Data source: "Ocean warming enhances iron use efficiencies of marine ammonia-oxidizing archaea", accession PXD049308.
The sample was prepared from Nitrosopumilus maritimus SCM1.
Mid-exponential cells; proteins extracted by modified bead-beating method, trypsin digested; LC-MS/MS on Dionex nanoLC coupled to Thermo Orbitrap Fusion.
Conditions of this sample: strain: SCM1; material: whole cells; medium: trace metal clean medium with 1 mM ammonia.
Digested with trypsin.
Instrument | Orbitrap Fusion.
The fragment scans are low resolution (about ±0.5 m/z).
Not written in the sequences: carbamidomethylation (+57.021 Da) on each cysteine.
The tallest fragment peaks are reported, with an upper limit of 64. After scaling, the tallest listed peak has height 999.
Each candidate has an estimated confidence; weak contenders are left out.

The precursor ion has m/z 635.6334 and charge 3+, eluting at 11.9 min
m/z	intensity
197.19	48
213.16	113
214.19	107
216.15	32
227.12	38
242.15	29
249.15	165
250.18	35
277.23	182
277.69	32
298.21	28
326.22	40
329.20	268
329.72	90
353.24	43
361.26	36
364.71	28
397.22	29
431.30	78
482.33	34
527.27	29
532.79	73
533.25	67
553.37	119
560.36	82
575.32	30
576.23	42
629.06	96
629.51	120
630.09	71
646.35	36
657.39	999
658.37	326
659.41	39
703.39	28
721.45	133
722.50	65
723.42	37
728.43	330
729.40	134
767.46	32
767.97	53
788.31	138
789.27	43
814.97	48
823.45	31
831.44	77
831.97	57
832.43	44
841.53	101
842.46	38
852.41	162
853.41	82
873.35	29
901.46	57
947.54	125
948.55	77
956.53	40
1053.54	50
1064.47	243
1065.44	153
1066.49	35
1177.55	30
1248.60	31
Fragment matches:
y5	657.39
y6	728.43
y5 isotope	658.37
y5++	329.20
b9	1064.47
b2	277.23
a2	249.15
b7	852.41
b9 isotope	1065.44
y6 isotope	729.40
y7	841.53
b7 isotope	853.41
y4	560.36
y3	431.30
b9++	532.79
y9	1053.54
y14++	814.97
y8	956.53
y7 isotope	842.46
y3++	216.15
y7-H2O	823.45
b11	1248.60
b10	1177.55
y9++	527.27
y6++	364.71
Assignment: YLDKDGCPDIAPEQQR (confidence 0.99)
Modified residues: only the fixed ones
Backbone bonds with an ion: 8 of 15
Species: Nitrosopumilus maritimus